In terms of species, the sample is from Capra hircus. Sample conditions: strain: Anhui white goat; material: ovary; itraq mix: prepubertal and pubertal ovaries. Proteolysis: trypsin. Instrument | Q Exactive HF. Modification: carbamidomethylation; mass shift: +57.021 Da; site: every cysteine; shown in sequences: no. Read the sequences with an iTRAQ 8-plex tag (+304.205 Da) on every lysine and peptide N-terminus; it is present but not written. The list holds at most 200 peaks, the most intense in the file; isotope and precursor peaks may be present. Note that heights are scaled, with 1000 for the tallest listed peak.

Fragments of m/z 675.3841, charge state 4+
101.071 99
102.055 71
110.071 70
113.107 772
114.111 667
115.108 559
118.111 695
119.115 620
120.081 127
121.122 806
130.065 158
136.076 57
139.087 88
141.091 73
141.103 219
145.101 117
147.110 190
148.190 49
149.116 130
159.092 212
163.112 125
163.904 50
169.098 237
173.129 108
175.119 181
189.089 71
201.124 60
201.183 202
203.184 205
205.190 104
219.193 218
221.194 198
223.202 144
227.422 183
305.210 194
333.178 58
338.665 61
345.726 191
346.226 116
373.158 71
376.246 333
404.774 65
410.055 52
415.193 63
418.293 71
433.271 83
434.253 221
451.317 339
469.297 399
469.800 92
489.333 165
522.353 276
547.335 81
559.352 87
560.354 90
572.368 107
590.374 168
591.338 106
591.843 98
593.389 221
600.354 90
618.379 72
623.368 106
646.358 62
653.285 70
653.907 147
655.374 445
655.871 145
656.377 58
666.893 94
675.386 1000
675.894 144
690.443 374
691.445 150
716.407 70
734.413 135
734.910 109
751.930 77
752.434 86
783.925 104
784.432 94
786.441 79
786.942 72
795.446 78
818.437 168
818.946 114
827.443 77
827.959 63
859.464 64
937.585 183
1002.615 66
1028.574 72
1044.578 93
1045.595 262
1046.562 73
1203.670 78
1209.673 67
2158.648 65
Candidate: KAEPM[Oxidation]QWASLELPAAK [99%]
Formula: C101[13C]21H200N29[15N]3O33S | Error: -8.1 ppm | Intensity explained: 57% | Bond coverage: 10 of 15 | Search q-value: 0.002 | Protein: Cysteine and histidine-rich domain-containing protein 1 (CHORDC1, A0A452EHC4) | Taxon: Capra hircus | Neutral mass: 2697.507 Da | Residues the ladder does not order: K1-A2, P4-M5, W7-A8, L10-L12
Assignments:
ion	m/z
precursor(4+)	675.386
tag reporter	121.122
tag reporter	113.107
tag reporter	118.111
tag reporter	114.111
tag reporter	119.115
tag reporter	115.108
b6(2+)	655.374
b3(2+)	469.297
y4	690.443
y1	451.317
y2	522.353
y3	593.389
imm. W	159.092
tag ion	305.210
y4(2+)	345.726
b3	937.585
b9-H2O(2+)	818.437
y4 13C	691.445
b6(2+) 13C	655.871
y4(2+) 13C	346.226
b9-H2O(2+) 13C	818.946
b5(2+)	591.338
b8(2+)	783.925
imm. Q	101.071
b5(2+) 13C	591.843
b8(2+) 13C	784.432
b13-H2O(2+)	1044.578
b3(2+) 13C	469.800
b9(2+)	827.443
imm. E	102.055
b2(2+)	404.774
b6-H2O(2+)	646.358
b6(2+) 13C2	656.377